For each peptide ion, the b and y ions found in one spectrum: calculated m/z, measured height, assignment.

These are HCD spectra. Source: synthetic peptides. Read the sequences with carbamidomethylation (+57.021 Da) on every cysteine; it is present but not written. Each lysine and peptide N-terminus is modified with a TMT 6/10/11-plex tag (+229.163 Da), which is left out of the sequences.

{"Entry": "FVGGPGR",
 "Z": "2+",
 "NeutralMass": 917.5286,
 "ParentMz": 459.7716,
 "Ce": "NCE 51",
 "moz": [175.119, 222.122, 232.140, 329.193, 377.239, 386.215, 443.236, 476.307, 533.328, 542.305, 590.350],
 "h": [100.0, 6.0, 6.0, 13.3, 89.2, 14.5, 22.9, 30.1, 67.5, 12.0, 43.4],
 "ion": ["y1", "y5++", "y2", "y3", "b1", "y4", "y5", "b2", "b3", "y6", "b4"]}

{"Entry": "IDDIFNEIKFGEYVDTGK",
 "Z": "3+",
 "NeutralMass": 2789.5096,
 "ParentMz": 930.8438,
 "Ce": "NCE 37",
 "moz": [343.254, 376.276, 433.297, 458.281, 534.345, 573.308, 649.372, 686.392, 748.440, 773.948, 801.451, 833.461, 847.482, 857.993, 875.993, 911.504, 922.514, 940.514, 947.504, 979.535, 1022.046, 1040.546, 1053.070, 1071.580, 1076.546, 1097.568, 1109.612, 1129.093, 1167.125, 1189.630, 1224.639, 1244.636],
 "h": [26.7, 24.4, 22.2, 46.7, 82.2, 100.0, 31.1, 26.7, 17.8, 37.8, 15.6, 17.8, 11.1, 13.3, 6.7, 20.0, 6.7, 17.8, 11.1, 4.4, 8.9, 6.7, 8.9, 4.4, 22.2, 22.2, 11.1, 13.3, 6.7, 8.9, 6.7, 20.0],
 "ion": ["b1", "y1", "y2", "b2", "y3", "b3", "y4", "b4", "y5", "b9++", "y10++", "b5", "b10++", "y11++", "b11++", "y6", "y12++", "b12++", "b6", "y13++", "b13++", "y7", "y14++", "b14++", "b7", "y8", "y15++", "b15++", "y16++", "b8", "y17++", "y9"]}

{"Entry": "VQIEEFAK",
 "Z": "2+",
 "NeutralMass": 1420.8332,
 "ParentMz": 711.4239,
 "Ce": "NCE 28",
 "moz": [329.239, 376.276, 447.313, 457.297, 570.381, 594.381, 699.424, 723.424, 828.466, 852.466, 965.551, 975.535, 1046.572, 1093.609],
 "h": [100.0, 46.0, 37.0, 70.0, 37.0, 46.0, 37.0, 47.0, 40.0, 43.0, 29.0, 20.0, 17.0, 42.0],
 "ion": ["b1", "y1", "y2", "b2", "b3", "y3", "b4", "y4", "b5", "y5", "y6", "b6", "b7", "y7"]}